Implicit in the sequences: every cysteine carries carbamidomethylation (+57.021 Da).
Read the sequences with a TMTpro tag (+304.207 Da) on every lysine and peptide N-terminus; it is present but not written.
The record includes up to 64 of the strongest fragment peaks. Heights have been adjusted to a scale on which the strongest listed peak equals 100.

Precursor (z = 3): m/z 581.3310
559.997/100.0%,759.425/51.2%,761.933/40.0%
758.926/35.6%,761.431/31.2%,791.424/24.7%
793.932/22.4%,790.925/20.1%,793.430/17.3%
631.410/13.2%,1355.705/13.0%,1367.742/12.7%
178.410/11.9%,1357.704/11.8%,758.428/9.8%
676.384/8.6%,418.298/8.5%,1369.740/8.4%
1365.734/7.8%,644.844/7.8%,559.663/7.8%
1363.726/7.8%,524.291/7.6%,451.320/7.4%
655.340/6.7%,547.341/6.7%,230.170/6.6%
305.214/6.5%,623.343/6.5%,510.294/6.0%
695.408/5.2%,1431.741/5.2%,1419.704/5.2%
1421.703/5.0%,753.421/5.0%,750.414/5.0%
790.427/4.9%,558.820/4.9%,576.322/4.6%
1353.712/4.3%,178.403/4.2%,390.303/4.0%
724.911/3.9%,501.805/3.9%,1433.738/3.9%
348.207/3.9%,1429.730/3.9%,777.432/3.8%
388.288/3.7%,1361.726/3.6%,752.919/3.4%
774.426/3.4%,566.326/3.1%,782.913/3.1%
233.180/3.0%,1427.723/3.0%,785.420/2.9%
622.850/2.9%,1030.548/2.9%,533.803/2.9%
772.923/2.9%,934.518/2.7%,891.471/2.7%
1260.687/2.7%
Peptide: IEETNRPM[+15.9949]K (prob. 99%)
PTMs: oxidation on M8; Elemental formula: C62[13C]14H130N16[15N]4O23S; Theoretical neutral mass: 1740.9690 Da; Error: +1.3 ppm; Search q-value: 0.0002; From protein: TRAF2 and NCK-interacting protein kinase (TNIK, Q9UKE5); Residues: 816-824; Organism: Homo sapiens; Residues the ladder does not order: P7-M8
Fragment ions: {"y1+": 451.32, "y3+": 695.41, "y3++": 348.21, "y6++": 533.80, "b1+": 418.30, "b2+": 547.34, "b3+": 676.38, "b4+": 777.43, "b5+": 891.47, "b6++": 524.29, "y3-CH4SO+": 631.41, "y6-CH4SO++": 501.81, "y8-CH4SO+": 1260.69, "b4-H2O+": 759.43, "b6-NH3+": 1030.55, "a1+": 390.30, "precursor-CH4SO+++": 560.00, "whole tag": 305.21}

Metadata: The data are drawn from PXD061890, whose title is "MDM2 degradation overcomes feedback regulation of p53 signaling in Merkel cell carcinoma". The material is from Homo sapiens. Cleaved with trypsin. Fragmentation by HCD; spectra measured on Orbitrap Fusion Lumos.